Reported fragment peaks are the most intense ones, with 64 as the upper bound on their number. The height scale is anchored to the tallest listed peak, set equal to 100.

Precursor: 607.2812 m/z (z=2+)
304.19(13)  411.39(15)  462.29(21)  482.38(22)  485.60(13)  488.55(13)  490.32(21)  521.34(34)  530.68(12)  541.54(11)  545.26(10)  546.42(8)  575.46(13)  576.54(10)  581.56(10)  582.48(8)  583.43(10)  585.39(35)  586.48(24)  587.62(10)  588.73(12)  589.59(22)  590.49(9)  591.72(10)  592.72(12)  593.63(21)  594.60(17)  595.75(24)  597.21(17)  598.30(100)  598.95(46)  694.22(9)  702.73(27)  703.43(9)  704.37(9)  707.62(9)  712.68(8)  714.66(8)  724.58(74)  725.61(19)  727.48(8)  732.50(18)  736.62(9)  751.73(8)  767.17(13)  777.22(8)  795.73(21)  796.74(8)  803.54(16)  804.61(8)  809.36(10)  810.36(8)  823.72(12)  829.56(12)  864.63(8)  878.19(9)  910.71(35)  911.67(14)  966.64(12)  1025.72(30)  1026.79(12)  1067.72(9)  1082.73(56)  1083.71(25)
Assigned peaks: precursor-H2O++ = 598.30; y6+ = 724.58; y9+ = 1082.73; b5-H2O+ = 585.39; y7+ = 910.71; y8+ = 1025.72; y9+ iso1 = 1083.71; y4+ = 482.38; a4+ = 462.29; b4+ = 490.32; y6+ iso1 = 725.61; b6+ = 732.50; b7+ = 803.54; y3+ = 411.39; y7+ iso1 = 911.67; b3+ = 304.19; b8+ = 966.64; y8+ iso1 = 1026.79; b9+ = 1067.72; b7+ iso1 = 804.61
ID: MGDWLEAYTK (almost certain, 99%)
Precursor error: -0.5 ppm; Matched intensity: 48%; Residues whose order the peaks leave open: L5-E6

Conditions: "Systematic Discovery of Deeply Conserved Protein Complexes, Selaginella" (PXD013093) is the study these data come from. Organism of origin: Selaginella moellendorffii. Sample conditions: run type: fraction series; material: green tissue; extract: native protein extract, size exclusion chromatography; fraction: SEC fraction 26. The protease used was trypsin. MS/MS acquired on Orbitrap Fusion Lumos. Fragments were measured at unit resolution, so match them within 0.5 m/z.